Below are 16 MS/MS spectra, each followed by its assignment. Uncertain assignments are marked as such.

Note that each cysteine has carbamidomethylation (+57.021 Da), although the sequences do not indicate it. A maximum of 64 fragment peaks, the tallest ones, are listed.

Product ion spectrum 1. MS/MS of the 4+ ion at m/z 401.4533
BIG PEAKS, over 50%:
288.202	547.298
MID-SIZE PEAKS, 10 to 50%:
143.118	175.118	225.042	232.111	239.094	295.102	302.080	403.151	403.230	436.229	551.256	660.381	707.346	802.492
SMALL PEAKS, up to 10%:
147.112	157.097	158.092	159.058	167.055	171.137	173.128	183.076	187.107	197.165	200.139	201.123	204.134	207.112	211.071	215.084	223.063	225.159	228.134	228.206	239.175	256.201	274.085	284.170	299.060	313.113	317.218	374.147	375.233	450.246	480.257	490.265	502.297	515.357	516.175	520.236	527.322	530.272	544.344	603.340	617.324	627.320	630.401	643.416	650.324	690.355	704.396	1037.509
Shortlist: unidentified

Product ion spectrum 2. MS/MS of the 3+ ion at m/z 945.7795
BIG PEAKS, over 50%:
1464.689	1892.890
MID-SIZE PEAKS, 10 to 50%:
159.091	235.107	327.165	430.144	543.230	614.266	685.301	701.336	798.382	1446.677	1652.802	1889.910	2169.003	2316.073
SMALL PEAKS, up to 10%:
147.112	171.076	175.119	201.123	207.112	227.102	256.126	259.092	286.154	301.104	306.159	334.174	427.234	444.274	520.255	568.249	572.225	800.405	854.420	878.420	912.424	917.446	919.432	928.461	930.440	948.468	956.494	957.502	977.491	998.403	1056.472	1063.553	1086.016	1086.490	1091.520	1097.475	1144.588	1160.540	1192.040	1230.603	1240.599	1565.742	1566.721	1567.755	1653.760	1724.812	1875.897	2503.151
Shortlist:
- YAVWFGGSMLASTPEFYQVCHTK[Formyl]K: 0.85
- anything else: 0.15
Theoretical neutral mass: 2834.3196 Da
Share of listed intensity explained: 40%
Protein: Actin-related protein 3 (ACTR3, P61158)
Position in protein: 375-398
Organism: Homo sapiens
Marked peaks:
mz,ion
147.11,y1
701.34,y5
800.41,y6
928.46,y7
1091.52,y8
1464.69,y11
1565.74,y12
2169.00,y19
2316.07,y20
235.11,b2
334.17,b3
520.26,b4
1446.68,y11-18
207.11,a2
227.10,int PE
286.15,int VW
159.09,immonium W

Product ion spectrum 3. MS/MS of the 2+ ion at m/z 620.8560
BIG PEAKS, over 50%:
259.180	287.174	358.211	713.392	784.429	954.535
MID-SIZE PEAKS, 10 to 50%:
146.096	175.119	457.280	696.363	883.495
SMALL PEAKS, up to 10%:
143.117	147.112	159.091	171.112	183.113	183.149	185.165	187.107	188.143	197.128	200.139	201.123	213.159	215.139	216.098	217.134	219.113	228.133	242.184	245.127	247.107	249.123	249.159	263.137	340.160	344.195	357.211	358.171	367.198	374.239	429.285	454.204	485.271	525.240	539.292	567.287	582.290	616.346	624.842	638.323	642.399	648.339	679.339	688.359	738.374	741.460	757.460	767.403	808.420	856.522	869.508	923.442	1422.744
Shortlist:
- [Delta:H(2)C(2)]-LFAVAPNQNLK: 0.90
Theoretical neutral mass: 1239.6976 Da
Share of listed intensity explained: 80%
Protein: Collagen alpha-2(VI) chain (COL6A2, P12110)
Position in protein: 187-197
Organism: Homo sapiens
Marked peaks:
mz,ion
147.11,y1
374.24,y3
713.39,y6
784.43,y7
883.50,y8
954.54,y9
287.17,b2
358.21,b3
457.28,b4
242.18,y2-18
357.21,y3-17
485.27,y4-17
696.36,y6-17
767.40,y7-17
259.18,a2
429.29,a4
143.12,int AV-28
171.11,int AV
200.14,int NL-28
219.11,int FA
228.13,int NL
340.16,int PNQ
454.20,int PNQN
567.29,int PNQNL

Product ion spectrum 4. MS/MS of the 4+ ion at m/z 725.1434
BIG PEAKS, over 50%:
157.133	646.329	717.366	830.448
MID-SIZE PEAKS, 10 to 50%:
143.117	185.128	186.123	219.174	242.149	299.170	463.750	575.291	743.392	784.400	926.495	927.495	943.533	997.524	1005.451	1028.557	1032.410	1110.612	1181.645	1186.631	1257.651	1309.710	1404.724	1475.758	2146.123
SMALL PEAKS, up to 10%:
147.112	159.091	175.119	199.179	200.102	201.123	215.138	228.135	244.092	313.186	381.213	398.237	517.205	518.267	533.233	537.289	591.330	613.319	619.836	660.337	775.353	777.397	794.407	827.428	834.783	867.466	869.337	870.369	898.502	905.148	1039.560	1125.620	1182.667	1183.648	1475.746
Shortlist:
- AINVQEEK[Methyl]IAALQAFADQLIAAGHYAK: 0.60
- AINVQE[Methyl]EKIAALQAFADQLIAAGHYAK: 0.15
- AINVQEE[Methyl]KIAALQAFADQLIAAGHYAK: 0.15
These differ only in where the modification sits.
Protein: Spectrin alpha chain, non-erythrocytic 1 (SPTAN1, Q13813)
Position in protein: 1493-1519
Organism: Homo sapiens
Marked peaks for the first candidate:
mz,ion
147.11,y1
381.21,y3
518.27,y4
575.29,y5
646.33,y6
717.37,y7
830.45,y8
943.53,y9
1257.65,y12
1404.72,y13
1475.76,y14
905.15,y25^3
185.13,b2
299.17,b3
398.24,b4
926.50,b8
463.75,b8^2
1110.61,b10
1181.65,b11
591.33,b11^2
201.12,y2-17
157.13,a2
898.50,a8
200.10,int QA
228.14,int IN
242.15,int LQ
244.09,int DQ
313.19,int ALQ

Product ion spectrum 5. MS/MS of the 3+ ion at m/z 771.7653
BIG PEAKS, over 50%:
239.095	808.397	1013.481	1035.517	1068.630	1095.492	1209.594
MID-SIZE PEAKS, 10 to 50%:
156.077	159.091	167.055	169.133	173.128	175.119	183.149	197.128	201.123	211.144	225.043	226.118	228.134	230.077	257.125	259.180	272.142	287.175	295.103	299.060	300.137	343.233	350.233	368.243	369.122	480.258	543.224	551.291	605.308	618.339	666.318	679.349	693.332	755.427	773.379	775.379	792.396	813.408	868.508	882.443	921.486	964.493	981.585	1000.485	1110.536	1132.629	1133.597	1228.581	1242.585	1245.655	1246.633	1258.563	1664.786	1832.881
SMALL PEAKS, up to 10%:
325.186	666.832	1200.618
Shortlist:
- IIAK[Methyl]GEELLSPLNLEQAAYAR: 0.55
- IIAKGEE[Methyl]LLSPLNLEQAAYAR: 0.15
- IIAKGE[Methyl]ELLSPLNLEQAAYAR: 0.15
- anything else: 0.15
These differ only in where the modification sits.
Protein: Unconventional myosin-Ic (MYO1C, O00159)
Position in protein: 358-378
Organism: Homo sapiens
Marked peaks for the first candidate:
mz,ion
175.12,y1
480.26,y4
551.29,y5
679.35,y6
808.40,y7
921.49,y8
1035.52,y9
1245.66,y11
755.43,b7
868.51,b8
981.59,b9
1068.63,b10
325.19,int PLN

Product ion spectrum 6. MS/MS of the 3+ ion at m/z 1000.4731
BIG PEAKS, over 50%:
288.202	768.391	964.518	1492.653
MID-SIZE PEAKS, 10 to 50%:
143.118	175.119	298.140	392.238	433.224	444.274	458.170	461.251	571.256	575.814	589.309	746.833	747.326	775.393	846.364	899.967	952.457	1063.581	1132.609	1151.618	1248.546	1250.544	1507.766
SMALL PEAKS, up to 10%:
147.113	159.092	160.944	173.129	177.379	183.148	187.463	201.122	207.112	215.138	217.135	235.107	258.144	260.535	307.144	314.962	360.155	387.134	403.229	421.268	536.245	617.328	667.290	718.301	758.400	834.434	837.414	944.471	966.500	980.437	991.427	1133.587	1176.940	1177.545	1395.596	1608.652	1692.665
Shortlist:
- SFIK[Methyl]DYPVVSIEDPFDQDDWGAWQK: 0.70
- SFIKD[Methyl]YPVVSIEDPFDQDDWGAWQK: 0.15
- anything else: 0.15
These differ only in where the modification sits.
Protein: Alpha-enolase (ENO1, P06733)
Position in protein: 282-306
Organism: Homo sapiens
Marked peaks for the first candidate:
mz,ion
147.11,y1
461.25,y3
589.31,y5
775.39,y6
1248.55,y10
1395.60,y11
1492.65,y12
746.83,y12^2
235.11,b2
768.39,b6
433.22,b7^2
964.52,b8
1063.58,b9
575.81,b10^2
1507.77,b13
258.14,y2-17
1132.61,b10-18
1133.59,b10-17
207.11,a2
173.13,int SI-28
201.12,int SI
360.16,int DPF
159.09,immonium W

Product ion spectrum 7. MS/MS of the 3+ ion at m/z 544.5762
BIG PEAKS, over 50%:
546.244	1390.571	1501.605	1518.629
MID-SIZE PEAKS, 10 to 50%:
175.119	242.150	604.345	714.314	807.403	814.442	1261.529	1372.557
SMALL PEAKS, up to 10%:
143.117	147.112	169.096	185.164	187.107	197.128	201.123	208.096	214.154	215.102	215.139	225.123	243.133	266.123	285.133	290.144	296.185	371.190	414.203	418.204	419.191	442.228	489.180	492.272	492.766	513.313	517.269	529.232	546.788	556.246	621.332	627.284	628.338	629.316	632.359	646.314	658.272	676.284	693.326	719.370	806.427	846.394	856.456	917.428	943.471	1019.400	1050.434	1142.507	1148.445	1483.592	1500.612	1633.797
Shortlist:
- LQELEGTYEENER, carrying a sodium ion in place of a proton (+21.982 Da) at an undetermined site: 0.90
Protein: Laminin subunit beta-2 (LAMB2, P55268)
Position in protein: 1752-1764
Organism: Homo sapiens
Marked peaks:
mz,ion
175.12,y1
418.20,y3
676.28,y5
1148.45,y9
1261.53,y10
1390.57,y11
1518.63,y12
242.15,b2
371.19,b3
529.23,y4-18
658.27,y5-18
1372.56,y11-18
1500.61,y12-18
1501.61,y12-17
225.12,b2-17
214.15,a2
215.14,int EL-28
243.13,int EL

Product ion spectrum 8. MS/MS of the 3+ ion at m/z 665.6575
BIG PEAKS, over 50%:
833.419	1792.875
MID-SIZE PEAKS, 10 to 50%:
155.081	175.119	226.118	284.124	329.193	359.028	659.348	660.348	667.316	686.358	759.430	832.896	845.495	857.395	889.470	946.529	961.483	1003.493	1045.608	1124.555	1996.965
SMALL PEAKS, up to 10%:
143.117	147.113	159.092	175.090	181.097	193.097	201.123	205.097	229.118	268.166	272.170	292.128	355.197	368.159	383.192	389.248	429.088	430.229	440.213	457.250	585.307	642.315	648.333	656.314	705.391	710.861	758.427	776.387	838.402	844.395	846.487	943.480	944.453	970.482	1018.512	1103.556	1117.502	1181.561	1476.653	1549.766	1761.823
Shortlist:
- AMKDEEK[Methyl]MELQEMQLK: 0.40
- AMKDEE[Methyl]KMEIQEMQLK: 0.35
- AMKDEE[Methyl]KMELQEMQLK: 0.10
- anything else: 0.15
Marked peaks for the first candidate:
mz,ion
147.11,y1
648.33,y5
776.39,y6
889.47,y7
1018.51,y8
710.86,y11^2
1549.77,y12
832.90,y13^2
1792.88,y14
1476.65,b12
175.09,a2

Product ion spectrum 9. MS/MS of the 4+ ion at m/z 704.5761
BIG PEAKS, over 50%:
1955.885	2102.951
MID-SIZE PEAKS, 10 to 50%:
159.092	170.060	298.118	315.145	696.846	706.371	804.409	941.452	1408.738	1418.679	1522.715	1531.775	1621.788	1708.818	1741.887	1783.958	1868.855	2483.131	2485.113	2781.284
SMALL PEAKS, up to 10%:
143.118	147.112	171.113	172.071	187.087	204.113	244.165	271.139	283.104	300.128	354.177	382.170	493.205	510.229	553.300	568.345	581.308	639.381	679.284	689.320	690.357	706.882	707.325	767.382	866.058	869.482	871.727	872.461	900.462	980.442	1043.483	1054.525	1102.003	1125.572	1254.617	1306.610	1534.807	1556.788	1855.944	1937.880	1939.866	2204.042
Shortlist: none found

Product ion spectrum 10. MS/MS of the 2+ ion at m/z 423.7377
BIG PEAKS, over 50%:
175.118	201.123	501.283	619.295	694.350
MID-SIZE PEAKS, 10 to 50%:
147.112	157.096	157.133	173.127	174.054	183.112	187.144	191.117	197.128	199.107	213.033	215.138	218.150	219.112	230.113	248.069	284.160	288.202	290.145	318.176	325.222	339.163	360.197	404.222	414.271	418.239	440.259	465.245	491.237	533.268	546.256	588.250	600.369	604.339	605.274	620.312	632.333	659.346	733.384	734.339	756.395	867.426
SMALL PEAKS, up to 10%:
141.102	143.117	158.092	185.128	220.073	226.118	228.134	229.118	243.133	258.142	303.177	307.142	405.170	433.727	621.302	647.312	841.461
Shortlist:
- LTVDKS[Formyl]R: 0.45
- LTVDK[Formyl]SR: 0.45
These differ only in where the modification sits.
Marked peaks for the first candidate:
mz,ion
175.12,y1
290.15,y2
418.24,y3
533.27,y4
632.33,y5
733.38,y6
215.14,b2
158.09,y1-17
197.13,b2-18
187.14,a2

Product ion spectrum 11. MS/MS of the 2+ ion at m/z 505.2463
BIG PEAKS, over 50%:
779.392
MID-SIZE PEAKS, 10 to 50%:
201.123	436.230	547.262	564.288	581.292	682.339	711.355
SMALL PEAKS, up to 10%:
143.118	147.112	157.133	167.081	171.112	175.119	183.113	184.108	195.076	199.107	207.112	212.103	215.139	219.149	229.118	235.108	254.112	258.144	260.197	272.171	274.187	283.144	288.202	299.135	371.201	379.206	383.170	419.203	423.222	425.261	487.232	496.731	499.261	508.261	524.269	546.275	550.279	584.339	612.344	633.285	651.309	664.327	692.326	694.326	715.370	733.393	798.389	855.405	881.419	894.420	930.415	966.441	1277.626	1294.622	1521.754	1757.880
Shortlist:
- [Delta:H(2)C(2)]-QGSFQGGFR: 0.90
Theoretical neutral mass: 1008.4777 Da
Share of listed intensity explained: 29%
Marked peaks:
mz,ion
175.12,y1
379.21,y3
436.23,y4
564.29,y5
711.36,y6
798.39,y7
855.41,y8
212.10,b2
299.14,b3
419.20,y4-17
547.26,y5-17
694.33,y6-17
195.08,b2-17
184.11,a2
496.73,precursor-17^2

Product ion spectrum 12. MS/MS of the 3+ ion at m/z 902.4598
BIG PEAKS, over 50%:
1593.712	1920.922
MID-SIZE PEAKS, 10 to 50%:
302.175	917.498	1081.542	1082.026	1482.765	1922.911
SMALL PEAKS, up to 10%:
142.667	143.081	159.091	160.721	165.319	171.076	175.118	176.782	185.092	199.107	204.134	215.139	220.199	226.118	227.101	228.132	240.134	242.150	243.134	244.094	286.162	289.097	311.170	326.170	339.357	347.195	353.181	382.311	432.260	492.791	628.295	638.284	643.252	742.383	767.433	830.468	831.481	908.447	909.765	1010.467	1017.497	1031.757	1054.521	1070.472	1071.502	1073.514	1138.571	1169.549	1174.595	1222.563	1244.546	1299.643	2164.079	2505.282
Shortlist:
- VTTEIQLPSQSPVEEQSPASLSSLR with a sodium ion in place of a proton (+21.982 Da) (unlocalised): 0.40
- anything else: 0.60
Marked peaks:
mz,ion
175.12,y1
830.47,y8
917.50,y9
1174.60,y11
1920.92,y18
1017.50,y19^2
1081.54,y20^2
2505.28,y23
302.18,b3
767.43,b7-18

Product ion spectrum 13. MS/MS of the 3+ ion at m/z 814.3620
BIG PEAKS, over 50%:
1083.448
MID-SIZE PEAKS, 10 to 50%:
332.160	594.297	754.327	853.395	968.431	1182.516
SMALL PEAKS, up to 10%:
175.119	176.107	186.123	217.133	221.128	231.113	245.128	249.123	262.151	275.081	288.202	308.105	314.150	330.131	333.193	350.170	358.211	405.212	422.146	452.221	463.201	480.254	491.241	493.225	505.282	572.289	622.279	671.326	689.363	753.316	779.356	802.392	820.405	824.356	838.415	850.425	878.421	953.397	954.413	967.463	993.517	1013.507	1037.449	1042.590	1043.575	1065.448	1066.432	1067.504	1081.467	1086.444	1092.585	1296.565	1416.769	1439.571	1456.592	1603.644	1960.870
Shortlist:
- FTTMPFLFCNVN[Deamidated]DVCNFASR: 0.99
Theoretical neutral mass: 2440.0650 Da
Share of listed intensity explained: 78%
Protein: Collagen alpha-3(IV) chain (COL4A3, Q01955)
Position in protein: 1497-1516
Organism: Homo sapiens
Marked peaks:
mz,ion
175.12,y1
262.15,y2
480.25,y4
594.30,y5
754.33,y6
853.40,y7
968.43,y8
1083.45,y9
1182.52,y10
1296.57,y11
1456.59,y12
1603.64,y13
1960.87,y16
249.12,b2
350.17,b3
838.42,b7
1065.45,y9-18
1066.43,y9-17
1439.57,y12-17
1037.45,y17-18^2
231.11,b2-18
332.16,b3-18
463.20,b4-18
820.41,b7-18
967.46,b8-18
221.13,a2
217.13,int PF-28
245.13,int PF
275.08,int CN
308.11,int FC
330.13,int VN[Deamidated]D
358.21,int PFL
422.15,int FCN
505.28,int PFLF
779.36,int PFLFCN

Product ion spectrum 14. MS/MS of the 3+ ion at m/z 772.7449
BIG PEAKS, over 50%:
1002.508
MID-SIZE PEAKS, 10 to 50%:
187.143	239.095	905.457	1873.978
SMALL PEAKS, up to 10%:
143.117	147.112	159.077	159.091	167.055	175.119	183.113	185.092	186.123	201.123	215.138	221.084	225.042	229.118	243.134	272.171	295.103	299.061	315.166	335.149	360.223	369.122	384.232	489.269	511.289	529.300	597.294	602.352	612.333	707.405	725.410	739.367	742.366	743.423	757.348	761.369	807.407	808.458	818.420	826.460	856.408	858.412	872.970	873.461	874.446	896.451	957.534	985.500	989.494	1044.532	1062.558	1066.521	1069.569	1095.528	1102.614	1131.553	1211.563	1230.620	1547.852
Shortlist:
- TLTGK[Formyl]TITLEVEPSDTIENVK: 0.80
- [Formyl]-TLTGKTITLEVEPSDTIENVK: 0.05
These differ only in where the modification sits.
Marked peaks for the first candidate:
mz,ion
147.11,y1
360.22,y3
489.27,y4
602.35,y5
818.42,y7
905.46,y8
1002.51,y9
1131.55,y10
1230.62,y11
215.14,b2
529.30,b5
743.42,b7
807.41,b15^2
511.29,b5-18
612.33,b6-18
725.41,b7-18
826.46,b8-18
1069.57,b10-17
187.14,a2
159.08,int TG
185.09,int PS
201.12,int EV-28
229.12,int EV
243.13,int LE
315.17,int TGK[Formyl]

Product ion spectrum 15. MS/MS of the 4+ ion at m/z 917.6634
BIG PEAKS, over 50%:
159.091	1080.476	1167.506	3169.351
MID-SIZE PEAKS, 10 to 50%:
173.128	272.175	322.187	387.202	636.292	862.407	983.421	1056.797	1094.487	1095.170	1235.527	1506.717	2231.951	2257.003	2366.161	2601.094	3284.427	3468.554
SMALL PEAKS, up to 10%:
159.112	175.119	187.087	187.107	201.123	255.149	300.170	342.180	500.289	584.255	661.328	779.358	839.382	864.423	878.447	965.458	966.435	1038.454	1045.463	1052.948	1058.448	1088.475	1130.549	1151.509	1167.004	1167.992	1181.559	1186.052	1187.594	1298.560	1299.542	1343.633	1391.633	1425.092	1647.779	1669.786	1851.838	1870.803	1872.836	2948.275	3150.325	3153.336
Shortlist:
- SLWIGYSFLMHTGAGDQGGGQALMSPGSCLEDFR and a sodium ion in place of a proton (+21.982 Da), position not fixed by the fragments: 0.40
- anything else: 0.60
Marked peaks:
mz,ion
175.12,y1
322.19,y2
839.38,y6
983.42,y8
1080.48,y9
1167.51,y10
584.26,y10^2
1298.56,y11
2231.95,y22
1167.00,y23^2
1235.53,y24^2
2601.09,y25
2948.28,y28
1056.80,y30^3
1094.49,y31^3
201.12,b2
387.20,b3
500.29,b4
2257.00,b22
661.33,y5-18
3150.33,y30-18
173.13,a2
272.18,int LW-28
300.17,int LW
159.09,immonium W

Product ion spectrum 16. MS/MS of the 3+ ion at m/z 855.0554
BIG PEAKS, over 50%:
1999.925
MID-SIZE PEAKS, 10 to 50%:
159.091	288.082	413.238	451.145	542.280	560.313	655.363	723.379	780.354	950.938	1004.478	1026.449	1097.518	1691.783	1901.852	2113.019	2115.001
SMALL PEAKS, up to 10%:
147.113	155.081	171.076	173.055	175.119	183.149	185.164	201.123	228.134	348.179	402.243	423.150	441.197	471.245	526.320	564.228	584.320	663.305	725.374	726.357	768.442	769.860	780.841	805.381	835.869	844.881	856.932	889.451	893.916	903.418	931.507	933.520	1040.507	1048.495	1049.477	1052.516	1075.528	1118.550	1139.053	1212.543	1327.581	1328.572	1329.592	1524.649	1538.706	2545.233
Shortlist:
- DGDYIVNVQPIDDGWMYGTVQR with a sodium ion in place of a proton (+21.982 Da); the site is not settled: 0.90
Protein: Nebulette (NEBL, O76041)
Position in protein: 977-998
Organism: Homo sapiens
Marked peaks:
mz,ion
175.12,y1
402.24,y3
560.31,y5
723.38,y6
1040.51,y8
1097.52,y9
1212.54,y10
780.35,y13^2
893.92,y15^2
950.94,y16^2
1999.93,y17
2113.02,y18
173.06,b2
288.08,b3
451.15,b4
564.23,b5
663.31,b6
1004.48,b9
835.87,y14-17^2
1048.50,y18-17^2
423.15,a4
201.12,int TV
228.13,int VQ
159.09,immonium W

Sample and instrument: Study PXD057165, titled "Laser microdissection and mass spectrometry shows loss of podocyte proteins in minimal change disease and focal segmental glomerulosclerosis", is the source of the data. Sampled organism(s): Homo sapiens. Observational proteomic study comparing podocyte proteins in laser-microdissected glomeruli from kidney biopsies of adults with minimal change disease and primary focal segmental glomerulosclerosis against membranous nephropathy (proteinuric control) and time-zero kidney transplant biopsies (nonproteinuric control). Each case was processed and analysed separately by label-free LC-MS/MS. The peptides result from digestion with trypsin. Mass spectrometer used: Q Exactive.